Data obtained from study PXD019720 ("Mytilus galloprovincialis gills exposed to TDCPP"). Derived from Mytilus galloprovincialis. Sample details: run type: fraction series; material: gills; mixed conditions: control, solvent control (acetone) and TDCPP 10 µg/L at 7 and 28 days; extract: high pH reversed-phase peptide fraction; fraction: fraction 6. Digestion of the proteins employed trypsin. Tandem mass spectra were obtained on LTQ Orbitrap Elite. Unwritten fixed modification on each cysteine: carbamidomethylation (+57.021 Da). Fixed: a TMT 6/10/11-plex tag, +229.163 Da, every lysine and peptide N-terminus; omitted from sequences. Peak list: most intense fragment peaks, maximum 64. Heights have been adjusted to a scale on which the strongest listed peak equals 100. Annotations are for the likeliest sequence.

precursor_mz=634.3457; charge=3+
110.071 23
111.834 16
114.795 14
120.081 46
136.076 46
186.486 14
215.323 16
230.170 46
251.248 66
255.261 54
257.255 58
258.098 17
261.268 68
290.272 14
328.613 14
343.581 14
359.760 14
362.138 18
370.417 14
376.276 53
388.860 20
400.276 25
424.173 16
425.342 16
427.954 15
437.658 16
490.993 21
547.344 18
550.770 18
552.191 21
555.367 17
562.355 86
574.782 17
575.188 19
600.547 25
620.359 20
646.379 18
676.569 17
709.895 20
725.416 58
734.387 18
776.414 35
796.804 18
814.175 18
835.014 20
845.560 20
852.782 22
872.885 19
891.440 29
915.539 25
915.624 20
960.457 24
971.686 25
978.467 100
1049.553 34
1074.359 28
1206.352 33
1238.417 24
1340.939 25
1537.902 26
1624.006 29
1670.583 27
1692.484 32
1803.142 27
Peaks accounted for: 376.276 [y1] | 562.355 [y2] | 725.416 [y3] | 400.276 [b2] | 547.344 [b3] | 776.414 [b6] | 891.440 [b7] | 978.467 [b8] | 960.457 [b8-H2O] | 120.081 [F immonium] | 136.076 [Y immonium] | 230.170 [intact tag]
Interpretation: GLFGGDDSVVYWK
How sure: 99%
Theoretical neutral mass: 1900.0136 Da; Bond coverage: 8 of 12; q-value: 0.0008; Protein's organism: Mytilus galloprovincialis; Neutral mass: 1900.015 Da; Order taken from the database: G1-L2, G4-D6